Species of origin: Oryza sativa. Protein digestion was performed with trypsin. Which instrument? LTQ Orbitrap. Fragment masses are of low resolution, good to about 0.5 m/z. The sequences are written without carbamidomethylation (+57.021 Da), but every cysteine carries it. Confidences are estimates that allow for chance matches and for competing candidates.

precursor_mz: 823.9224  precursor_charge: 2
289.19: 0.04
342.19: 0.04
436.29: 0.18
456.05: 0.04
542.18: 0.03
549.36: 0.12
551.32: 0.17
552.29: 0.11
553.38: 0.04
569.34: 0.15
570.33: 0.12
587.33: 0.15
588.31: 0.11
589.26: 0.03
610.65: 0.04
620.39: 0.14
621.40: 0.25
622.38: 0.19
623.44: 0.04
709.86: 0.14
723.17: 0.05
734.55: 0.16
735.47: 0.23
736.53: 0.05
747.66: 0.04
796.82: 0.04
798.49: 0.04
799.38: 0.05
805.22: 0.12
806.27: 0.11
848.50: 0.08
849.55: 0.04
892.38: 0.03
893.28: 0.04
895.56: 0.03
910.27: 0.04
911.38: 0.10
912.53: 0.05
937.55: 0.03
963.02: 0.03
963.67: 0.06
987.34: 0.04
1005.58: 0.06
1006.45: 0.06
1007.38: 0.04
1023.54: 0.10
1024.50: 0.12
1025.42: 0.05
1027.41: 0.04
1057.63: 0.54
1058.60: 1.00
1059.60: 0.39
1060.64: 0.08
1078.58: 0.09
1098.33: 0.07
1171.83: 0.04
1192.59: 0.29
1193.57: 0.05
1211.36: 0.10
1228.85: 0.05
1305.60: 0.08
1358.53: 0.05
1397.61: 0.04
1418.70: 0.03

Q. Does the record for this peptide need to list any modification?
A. No, none to report.

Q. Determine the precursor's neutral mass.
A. Applying (m/z − 1.00728) × 2 yields 1645.830 Da.

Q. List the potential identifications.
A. VELLNDDLDALFNR (confidence 99%)

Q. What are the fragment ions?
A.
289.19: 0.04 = y2
342.19: 0.04 = b3
436.29: 0.18 = y3
456.05: 0.04 = none
542.18: 0.03 = none
549.36: 0.12 = y4
551.32: 0.17 = b5-H2O
552.29: 0.11 = none
553.38: 0.04 = none
569.34: 0.15 = b5
570.33: 0.12 = none
587.33: 0.15 = none
588.31: 0.11 = none
589.26: 0.03 = none
610.65: 0.04 = none
620.39: 0.14 = y5
621.40: 0.25 = none
622.38: 0.19 = none
623.44: 0.04 = none
709.86: 0.14 = y12^2+
723.17: 0.05 = none
734.55: 0.16 = none
735.47: 0.23 = y6
736.53: 0.05 = y6 13C
747.66: 0.04 = none
796.82: 0.04 = none
798.49: 0.04 = none
799.38: 0.05 = b7
805.22: 0.12 = none
806.27: 0.11 = none
848.50: 0.08 = y7
849.55: 0.04 = y7 13C
892.38: 0.03 = none
893.28: 0.04 = none
895.56: 0.03 = b8-NH3
910.27: 0.04 = none
911.38: 0.10 = none
912.53: 0.05 = b8
937.55: 0.03 = none
963.02: 0.03 = none
963.67: 0.06 = y8
987.34: 0.04 = none
1005.58: 0.06 = none
1006.45: 0.06 = none
1007.38: 0.04 = none
1023.54: 0.10 = none
1024.50: 0.12 = none
1025.42: 0.05 = none
1027.41: 0.04 = b9
1057.63: 0.54 = none
1058.60: 1.00 = none
1059.60: 0.39 = none
1060.64: 0.08 = none
1078.58: 0.09 = y9
1098.33: 0.07 = none
1171.83: 0.04 = none
1192.59: 0.29 = y10
1193.57: 0.05 = none
1211.36: 0.10 = none
1228.85: 0.05 = none
1305.60: 0.08 = y11
1358.53: 0.05 = none
1397.61: 0.04 = none
1418.70: 0.03 = y12

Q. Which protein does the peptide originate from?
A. Os01g0169500 protein (Os01g0169500, Q0JQD0), residues 1204 to 1217 (not unique: other genes encoding it, 1).

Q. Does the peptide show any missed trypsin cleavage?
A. None were missed.

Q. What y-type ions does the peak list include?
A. y2, y3, y4, y5, y6, y7, y8, y9, y10, y11 and y12.

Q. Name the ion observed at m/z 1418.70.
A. m/z 1418.70 is assigned as y12, that is, the last 12 residues (LLNDDLDALFNR), charge 1+.